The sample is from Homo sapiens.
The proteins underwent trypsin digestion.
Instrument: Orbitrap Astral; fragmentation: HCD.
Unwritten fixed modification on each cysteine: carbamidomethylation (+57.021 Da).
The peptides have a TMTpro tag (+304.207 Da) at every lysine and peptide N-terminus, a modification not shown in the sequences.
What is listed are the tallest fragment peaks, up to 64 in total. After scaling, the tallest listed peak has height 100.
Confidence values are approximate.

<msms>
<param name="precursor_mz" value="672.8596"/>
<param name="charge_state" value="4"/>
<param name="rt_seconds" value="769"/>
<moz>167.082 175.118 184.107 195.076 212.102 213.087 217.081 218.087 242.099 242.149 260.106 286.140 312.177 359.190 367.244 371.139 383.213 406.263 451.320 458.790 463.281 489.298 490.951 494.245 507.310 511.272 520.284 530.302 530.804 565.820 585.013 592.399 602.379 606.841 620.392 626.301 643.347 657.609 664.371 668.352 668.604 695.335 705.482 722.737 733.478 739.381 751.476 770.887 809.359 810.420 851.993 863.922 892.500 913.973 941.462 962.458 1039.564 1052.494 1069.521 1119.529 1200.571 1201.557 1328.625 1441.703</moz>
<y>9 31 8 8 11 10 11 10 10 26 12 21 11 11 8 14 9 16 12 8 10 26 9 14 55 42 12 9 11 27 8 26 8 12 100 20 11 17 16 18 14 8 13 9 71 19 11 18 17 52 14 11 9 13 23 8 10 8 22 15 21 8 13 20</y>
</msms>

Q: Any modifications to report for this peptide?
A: No modifications to list.

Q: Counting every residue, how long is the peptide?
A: The peptide has 21 residues.

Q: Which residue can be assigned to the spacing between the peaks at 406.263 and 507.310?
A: They sit 101.047 apart, and that matches threonine (T) (residue mass 101.048).

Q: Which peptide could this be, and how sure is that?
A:
1. TTLLQTDAVLQMQMAIDQAHR [firm, 99%]

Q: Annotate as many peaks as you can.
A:
| m/z | ion |
|---|---|
| 175.118 | y1 |
| 217.081 | internal TD |
| 242.149 | internal LQ |
| 260.106 | internal QM |
| 286.140 | internal DAV |
| 312.177 | y2 |
| 383.213 | y3 |
| 406.263 | b1 |
| 489.298 | b2-18 |
| 494.245 | y4-17 |
| 507.310 | b2 |
| 511.272 | y4 |
| 592.399 | a3 |
| 602.379 | b3-18 |
| 620.392 | b3 |
| 626.301 | y5 |
| 668.352 | precursor-18^4+ |
| 668.604 | precursor-17^4+ |
| 705.482 | a4 |
| 733.478 | b4 |
| 739.381 | y6 |
| 770.887 | y13^2+ |
| 810.420 | y7 |
| 863.922 | y15^2+ |
| 941.462 | y8 |
| 1052.494 | y9-17 |
| 1069.521 | y9 |
| 1200.571 | y10 |
| 1328.625 | y11 |
| 1441.703 | y12 |